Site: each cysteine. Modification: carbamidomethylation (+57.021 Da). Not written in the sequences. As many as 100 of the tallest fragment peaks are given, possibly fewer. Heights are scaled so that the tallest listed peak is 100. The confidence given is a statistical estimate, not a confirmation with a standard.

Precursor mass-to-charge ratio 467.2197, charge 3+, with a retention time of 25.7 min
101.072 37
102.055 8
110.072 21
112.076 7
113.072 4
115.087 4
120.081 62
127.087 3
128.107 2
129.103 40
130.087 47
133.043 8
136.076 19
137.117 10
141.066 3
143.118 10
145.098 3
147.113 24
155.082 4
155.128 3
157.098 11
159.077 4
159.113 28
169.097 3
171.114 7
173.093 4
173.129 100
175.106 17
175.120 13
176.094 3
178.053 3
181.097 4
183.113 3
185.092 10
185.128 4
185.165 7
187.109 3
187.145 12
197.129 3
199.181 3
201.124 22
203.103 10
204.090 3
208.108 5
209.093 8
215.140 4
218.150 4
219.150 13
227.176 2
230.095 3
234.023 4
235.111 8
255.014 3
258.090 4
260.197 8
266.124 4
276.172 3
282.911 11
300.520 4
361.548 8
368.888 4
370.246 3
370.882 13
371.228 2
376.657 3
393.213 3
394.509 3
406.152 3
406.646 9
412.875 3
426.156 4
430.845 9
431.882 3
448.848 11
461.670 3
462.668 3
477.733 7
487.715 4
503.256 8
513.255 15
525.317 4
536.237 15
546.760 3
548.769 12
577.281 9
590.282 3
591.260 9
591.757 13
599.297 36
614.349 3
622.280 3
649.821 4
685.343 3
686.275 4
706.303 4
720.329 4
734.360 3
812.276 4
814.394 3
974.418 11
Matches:
#1 SLQPCECHQIK, 0.99
Explained intensity: 41%; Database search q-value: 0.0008; Source protein: WD repeat-containing protein 70 (WDR70, Q9NW82); Observed mass: 1398.637 Da
Peak assignments:
101.072,Q immonium
102.055,E immonium
110.072,H immonium
129.103,y(1)-18
130.087,y(1)-17
133.043,C(cam) immonium
147.113,y(1)
173.129,a(2)
183.113,b(2)-18
201.124,b(2)
260.197,y(2)
370.246,y(3)-18
371.228,y(3)-17
426.156,CHQ internal
487.715,y(7)^2
525.317,y(4)
536.237,y(8)^2
591.260,y(9)-18^2
591.757,y(9)-17^2
685.343,y(5)
814.394,y(6)
974.418,y(7)

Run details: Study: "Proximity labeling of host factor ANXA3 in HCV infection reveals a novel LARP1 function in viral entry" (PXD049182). The study looks for host proteins near annexin A3 (ANXA3) in hepatitis C virus-infected hepatoma cells, using BioID2 proximity labeling with SILAC quantification. ANXA3-BioID2 or BioID2-only cells, HCV-infected or uninfected, were biotin-labeled. Experimental condition: organism: Homo sapiens; hepatitis C virus; strain: Huh7.5; material: cell lysate streptavidin pull-down; extract: biotinylated proteins, streptavidin enrichment, in-gel trypsin digest. The digest was prepared with trypsin. Mass spectrometer: Q Exactive. Fragmentation method: HCD.